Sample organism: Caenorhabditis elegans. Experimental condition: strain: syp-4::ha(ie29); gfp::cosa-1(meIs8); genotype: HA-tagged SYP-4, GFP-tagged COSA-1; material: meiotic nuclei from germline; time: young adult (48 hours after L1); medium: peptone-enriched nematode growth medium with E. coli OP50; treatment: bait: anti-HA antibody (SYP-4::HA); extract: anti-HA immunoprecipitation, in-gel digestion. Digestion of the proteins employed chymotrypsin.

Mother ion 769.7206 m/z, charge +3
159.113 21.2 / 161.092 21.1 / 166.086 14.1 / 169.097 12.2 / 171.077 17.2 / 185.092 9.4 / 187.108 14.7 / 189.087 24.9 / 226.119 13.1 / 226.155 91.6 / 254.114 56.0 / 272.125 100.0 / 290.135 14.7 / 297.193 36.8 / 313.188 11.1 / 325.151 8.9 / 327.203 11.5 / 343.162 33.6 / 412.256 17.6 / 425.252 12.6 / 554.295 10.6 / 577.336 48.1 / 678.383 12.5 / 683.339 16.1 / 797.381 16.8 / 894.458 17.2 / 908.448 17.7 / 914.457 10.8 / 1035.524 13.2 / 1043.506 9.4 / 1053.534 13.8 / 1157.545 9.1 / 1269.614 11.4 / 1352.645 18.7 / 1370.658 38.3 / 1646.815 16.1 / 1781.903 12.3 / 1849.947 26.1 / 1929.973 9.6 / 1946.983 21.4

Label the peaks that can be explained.
166.086 = y1 +F | 577.336 = y5 | 678.383 = y6 +T | 894.458 = y8 +SE | 1849.947 = y16 | 1946.983 = y17 +P | 189.087 = b2 +ST | 290.135 = b3 +T | 914.457 = b9 | 1043.506 = b10 +E | 1157.545 = b11 +N | 1929.973 = y17-NH3 | 171.077 = b2-H2O | 272.125 = b3-H2O | 343.162 = b4-H2O | 161.092 = a2 | 159.113 = int SV-CO | 169.097 = int AP | 187.108 = int SV | 226.155 = int PK | 297.193 = int PAK | 313.188 = int PKS | 327.203 = int TPK | 412.256 = int PKSV | 425.252 = int PAKQ | 554.295 = int PAKQE | 683.339 = int PAKQEE

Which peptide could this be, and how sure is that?
STTAPAKQEENKQSETPKSVF, probability 0.99

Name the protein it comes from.
Nuclear Pore complex Protein (npp-9, Q86G90), residues 650 to 670.

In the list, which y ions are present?
y1, y5, y6, y8, y16 and y17.

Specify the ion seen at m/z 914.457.
m/z 914.457: b9, the first 9 residues (STTAPAKQE), charge 1+.